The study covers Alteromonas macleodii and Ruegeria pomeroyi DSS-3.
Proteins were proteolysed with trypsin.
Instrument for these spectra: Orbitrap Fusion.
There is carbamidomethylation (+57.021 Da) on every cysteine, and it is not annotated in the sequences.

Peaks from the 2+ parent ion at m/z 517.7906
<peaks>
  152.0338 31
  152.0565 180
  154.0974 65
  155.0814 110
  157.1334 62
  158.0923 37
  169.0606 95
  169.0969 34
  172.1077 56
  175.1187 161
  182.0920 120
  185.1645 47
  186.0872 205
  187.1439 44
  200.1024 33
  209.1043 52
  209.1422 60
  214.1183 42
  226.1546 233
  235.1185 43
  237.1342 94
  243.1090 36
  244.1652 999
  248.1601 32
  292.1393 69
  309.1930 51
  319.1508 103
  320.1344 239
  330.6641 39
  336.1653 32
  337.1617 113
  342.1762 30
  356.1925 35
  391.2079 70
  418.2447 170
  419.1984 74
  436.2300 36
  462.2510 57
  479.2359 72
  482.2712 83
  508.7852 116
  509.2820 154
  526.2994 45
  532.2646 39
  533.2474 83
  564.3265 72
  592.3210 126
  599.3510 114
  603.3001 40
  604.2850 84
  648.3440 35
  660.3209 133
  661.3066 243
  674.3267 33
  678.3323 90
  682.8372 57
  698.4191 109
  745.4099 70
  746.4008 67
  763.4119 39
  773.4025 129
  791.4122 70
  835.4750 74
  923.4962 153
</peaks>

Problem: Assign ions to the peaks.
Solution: internal NA-CO = 158.0923; a2 = 172.1077; b2-H2O = 182.0920; internal NA = 186.0872; b2 = 200.1024; internal AH = 209.1043; internal VN = 214.1183; y2-H2O = 226.1546; internal HV = 237.1342; internal NAG = 243.1090; y2 = 244.1652; b3-H2O = 319.1508; b3-NH3 = 320.1344; b7-H2O²⁺ = 330.6641; b3 = 337.1617; internal VNAG = 342.1762; internal NAGL = 356.1925; y8²⁺ = 418.2447; b4 = 436.2300; parent-H2O²⁺ = 508.7852; parent-NH3²⁺ = 509.2820; b5-H2O = 532.2646; b5-NH3 = 533.2474; y6 = 599.3510; b6-H2O = 603.3001; b6-NH3 = 604.2850; b7-H2O = 660.3209; b7-NH3 = 661.3066; b7 = 678.3323; y7 = 698.4191; b8-H2O = 773.4025; b8 = 791.4122; y8 = 835.4750

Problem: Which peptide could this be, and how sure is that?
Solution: QAHVNAGLPK [99%]

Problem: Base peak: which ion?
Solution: That's y2 at m/z 244.1652, in other words the last 2 residues (PK), charge 1+.

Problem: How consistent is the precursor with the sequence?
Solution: Calculation gives m/z 517.7907, hence an error of -0.2 ppm.

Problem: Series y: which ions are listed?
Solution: y2, y6, y7 and y8.

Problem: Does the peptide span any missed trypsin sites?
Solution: It has none.